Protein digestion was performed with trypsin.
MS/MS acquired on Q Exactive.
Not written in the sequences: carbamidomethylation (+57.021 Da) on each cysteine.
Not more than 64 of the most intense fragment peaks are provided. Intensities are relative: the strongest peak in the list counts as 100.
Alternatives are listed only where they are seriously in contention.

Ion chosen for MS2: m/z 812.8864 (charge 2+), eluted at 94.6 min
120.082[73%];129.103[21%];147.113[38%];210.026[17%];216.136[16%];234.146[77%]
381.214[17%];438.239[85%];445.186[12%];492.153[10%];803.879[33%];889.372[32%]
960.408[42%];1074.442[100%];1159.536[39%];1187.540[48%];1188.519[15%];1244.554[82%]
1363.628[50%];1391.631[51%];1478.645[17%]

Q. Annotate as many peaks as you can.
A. 147.113 = y1 +K | 234.146 = y2 +S | 381.214 = y3 +F | 438.239 = y4 +G | 889.372 = b7 | 445.186 = b7(2+) | 960.408 = b8 +A | 1074.442 = b9 +N | 1187.540 = b10 +I | 1244.554 = b11 +G | 1391.631 = b12 +F | 1478.645 = b13 +S | 129.103 = y1-H2O | 216.136 = y2-H2O | 1159.536 = a10 | 1363.628 = a12 | 803.879 = precursor-H2O(2+) | 120.082 = immonium F

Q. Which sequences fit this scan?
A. [-17.0265]-QCFRENAANIGFSK, 90%

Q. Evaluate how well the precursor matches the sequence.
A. The computed m/z is 812.8805; the error is therefore +7.3 ppm.